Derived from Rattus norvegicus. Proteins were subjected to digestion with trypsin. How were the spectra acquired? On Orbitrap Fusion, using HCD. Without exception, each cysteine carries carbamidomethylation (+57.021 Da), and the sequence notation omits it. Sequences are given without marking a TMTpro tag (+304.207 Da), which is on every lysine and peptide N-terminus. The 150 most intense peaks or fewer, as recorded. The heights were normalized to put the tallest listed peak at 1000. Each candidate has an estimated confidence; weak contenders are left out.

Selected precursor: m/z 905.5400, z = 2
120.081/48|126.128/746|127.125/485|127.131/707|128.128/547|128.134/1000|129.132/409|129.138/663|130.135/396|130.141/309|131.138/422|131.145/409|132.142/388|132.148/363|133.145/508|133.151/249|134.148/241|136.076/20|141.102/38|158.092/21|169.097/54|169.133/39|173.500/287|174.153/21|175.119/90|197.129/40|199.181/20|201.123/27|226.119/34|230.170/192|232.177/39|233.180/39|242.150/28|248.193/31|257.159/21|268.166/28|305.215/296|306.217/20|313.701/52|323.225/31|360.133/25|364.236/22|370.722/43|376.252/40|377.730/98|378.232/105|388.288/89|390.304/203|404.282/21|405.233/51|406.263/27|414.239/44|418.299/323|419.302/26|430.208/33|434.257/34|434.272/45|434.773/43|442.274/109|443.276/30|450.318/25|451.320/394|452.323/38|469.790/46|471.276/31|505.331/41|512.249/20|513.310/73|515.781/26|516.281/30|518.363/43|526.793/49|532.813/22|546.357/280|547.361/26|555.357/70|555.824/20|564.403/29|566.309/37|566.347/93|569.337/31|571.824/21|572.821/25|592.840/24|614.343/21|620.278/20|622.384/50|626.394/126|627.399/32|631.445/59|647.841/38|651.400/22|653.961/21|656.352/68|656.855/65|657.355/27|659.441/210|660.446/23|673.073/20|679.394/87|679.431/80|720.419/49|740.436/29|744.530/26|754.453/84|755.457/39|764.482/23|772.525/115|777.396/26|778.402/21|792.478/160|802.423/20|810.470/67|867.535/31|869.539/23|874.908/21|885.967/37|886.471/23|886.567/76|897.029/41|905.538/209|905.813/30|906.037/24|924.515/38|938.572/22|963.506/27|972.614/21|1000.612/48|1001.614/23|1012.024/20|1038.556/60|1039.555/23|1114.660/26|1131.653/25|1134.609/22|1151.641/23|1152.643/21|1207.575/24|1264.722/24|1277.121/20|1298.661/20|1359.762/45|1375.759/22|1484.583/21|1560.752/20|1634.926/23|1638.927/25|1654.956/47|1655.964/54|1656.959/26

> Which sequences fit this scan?
IQLINNMLDK
Reliability: 99%
Alternatives: none close

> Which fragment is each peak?
reporter (126.128), reporter (127.125), reporter (127.131), reporter (128.128), reporter (128.134), reporter (129.132), reporter (129.138), reporter (130.135), reporter (130.141), reporter (131.138), reporter (131.145), reporter (132.142), reporter (132.148), reporter (133.145), reporter (133.151), reporter (134.148), tag ion (305.215), tag ion isotope (306.217), internal-NNM (360.133), a1 (390.304), b1 (418.299), b1 isotope (419.302), y1 (451.320), y1 isotope (452.323), a2 (518.363), b2 (546.357), b2 isotope (547.361), y2 (566.347), a3 (631.445), b3 (659.441), b3 isotope (660.446), y3 (679.431), a4 (744.530), b4 (772.525), y4 (810.470), b5-NH3 (869.539), b5 (886.567), prec-NH3++ (897.029), prec++ (905.538), prec++ isotope (906.037), y5 (924.515), a6 (972.614), b6 (1000.612), b6 isotope (1001.614), y6 (1038.556), y6 isotope (1039.555), b7 (1131.653), y7-NH3 (1134.609), y7 (1151.641), y7 isotope (1152.643), y8 (1264.722), b9 (1359.762), y9-NH3 (1375.759)

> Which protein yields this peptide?
Phosphoglycerate kinase 1 (Pgk1, P16617), residues 221 to 230.